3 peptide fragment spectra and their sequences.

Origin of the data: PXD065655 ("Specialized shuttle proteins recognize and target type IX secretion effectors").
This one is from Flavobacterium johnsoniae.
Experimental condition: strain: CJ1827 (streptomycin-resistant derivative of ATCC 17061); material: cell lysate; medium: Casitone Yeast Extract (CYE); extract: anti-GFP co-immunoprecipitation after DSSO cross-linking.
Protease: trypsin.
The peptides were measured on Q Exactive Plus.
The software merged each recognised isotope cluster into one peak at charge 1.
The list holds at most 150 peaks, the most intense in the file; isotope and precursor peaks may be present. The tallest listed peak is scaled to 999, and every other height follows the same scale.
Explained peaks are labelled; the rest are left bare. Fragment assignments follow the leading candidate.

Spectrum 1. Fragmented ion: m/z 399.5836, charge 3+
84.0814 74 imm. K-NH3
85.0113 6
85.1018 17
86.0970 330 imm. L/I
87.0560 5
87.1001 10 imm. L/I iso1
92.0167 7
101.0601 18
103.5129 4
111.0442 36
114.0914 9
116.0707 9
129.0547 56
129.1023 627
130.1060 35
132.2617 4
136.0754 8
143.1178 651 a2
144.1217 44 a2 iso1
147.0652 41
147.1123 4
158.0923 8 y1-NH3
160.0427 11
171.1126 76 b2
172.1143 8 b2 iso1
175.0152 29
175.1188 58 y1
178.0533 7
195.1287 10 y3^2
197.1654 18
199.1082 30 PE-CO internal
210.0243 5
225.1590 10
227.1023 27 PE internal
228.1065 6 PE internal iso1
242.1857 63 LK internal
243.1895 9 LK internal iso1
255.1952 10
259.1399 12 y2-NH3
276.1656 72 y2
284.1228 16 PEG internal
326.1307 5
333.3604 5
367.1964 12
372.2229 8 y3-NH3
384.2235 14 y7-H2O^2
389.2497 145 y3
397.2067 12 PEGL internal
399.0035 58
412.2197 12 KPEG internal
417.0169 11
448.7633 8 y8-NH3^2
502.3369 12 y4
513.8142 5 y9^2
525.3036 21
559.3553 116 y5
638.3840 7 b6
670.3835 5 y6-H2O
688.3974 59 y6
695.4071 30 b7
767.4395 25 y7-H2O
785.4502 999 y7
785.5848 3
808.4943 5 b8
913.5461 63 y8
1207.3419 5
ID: GILKPEGLLTR
Match probability: 99%
Bonds covered: 9 of 10; Observed mass: 1195.729 Da

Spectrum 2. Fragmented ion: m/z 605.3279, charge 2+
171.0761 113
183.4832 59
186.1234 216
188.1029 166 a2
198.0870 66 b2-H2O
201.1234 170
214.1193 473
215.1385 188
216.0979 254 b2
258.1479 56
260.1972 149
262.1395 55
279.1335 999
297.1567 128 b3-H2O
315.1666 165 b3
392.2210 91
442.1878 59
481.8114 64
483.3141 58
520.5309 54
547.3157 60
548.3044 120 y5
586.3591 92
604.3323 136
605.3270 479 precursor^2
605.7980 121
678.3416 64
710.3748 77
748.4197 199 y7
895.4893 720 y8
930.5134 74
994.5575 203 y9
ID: NTVFSINSISK
Match probability: 90%
Bonds covered: 4 of 10; Observed mass: 1208.641 Da

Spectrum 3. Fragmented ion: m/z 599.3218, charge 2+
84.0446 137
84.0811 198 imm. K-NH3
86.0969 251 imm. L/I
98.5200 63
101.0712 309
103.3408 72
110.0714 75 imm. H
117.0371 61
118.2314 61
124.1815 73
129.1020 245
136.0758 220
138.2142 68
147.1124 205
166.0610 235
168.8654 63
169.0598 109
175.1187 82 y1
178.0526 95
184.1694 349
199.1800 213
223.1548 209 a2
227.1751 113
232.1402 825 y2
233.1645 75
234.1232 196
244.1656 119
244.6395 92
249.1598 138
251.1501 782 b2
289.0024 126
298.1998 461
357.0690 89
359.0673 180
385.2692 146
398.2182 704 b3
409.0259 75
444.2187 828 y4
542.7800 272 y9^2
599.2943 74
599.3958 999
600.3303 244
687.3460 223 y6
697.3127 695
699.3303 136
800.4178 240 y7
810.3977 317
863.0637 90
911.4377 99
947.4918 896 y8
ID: LHFIKDPDGR
Match probability: 99%
Bonds covered: 7 of 9; Observed mass: 1196.629 Da